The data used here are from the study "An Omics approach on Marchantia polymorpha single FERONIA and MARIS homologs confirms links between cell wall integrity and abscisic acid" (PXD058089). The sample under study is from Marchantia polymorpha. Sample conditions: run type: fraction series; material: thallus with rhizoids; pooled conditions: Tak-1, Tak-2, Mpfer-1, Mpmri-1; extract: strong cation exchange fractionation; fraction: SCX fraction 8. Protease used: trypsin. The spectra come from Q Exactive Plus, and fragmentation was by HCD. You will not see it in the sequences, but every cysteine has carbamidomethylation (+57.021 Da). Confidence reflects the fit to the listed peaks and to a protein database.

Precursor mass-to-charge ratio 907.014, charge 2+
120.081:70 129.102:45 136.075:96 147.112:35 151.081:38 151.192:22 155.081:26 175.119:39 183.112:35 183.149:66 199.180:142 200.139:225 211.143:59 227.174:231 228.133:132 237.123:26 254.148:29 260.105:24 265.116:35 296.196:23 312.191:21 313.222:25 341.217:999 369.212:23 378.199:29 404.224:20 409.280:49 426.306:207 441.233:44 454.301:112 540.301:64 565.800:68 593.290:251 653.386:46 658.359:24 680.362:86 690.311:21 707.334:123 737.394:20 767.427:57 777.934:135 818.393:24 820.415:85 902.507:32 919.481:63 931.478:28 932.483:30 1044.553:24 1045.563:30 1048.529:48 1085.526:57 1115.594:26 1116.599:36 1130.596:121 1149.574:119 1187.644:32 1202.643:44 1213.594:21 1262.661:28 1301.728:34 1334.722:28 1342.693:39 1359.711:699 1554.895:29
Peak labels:
- 147.112: y1
- 593.290: y5
- 707.334: y6
- 820.415: y7
- 919.481: y8
- 1048.529: y9
- 1149.574: y10
- 1262.661: y11
- 1359.711: y12
- 680.362: y12++
- 227.174: b2
- 341.217: b3
- 454.301: b4
- 129.102: y1-H2O
- 690.311: y6-NH3
- 1342.693: y12-NH3
- 199.180: a2
- 313.222: a3
- 426.306: a4
- 155.081: int. PG
- 183.149: int. IP-CO
- 200.139: int. LN-CO
- 211.143: int. IP
- 228.133: int. LN
- 312.191: int. PIT
- 441.233: int. PITE
- 540.301: int. PITEV
- 653.386: int. PITEVI
- 136.075: Y immonium
Candidate: LLNIPITEVINPGYEK (confidence 99%)
Modifications: none
Elemental formula: C84H137N19O25
Monoisotopic mass: 1812.0033 Da
Cleavages seen: 11 of 15
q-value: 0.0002
Measured neutral mass: 1812.013 Da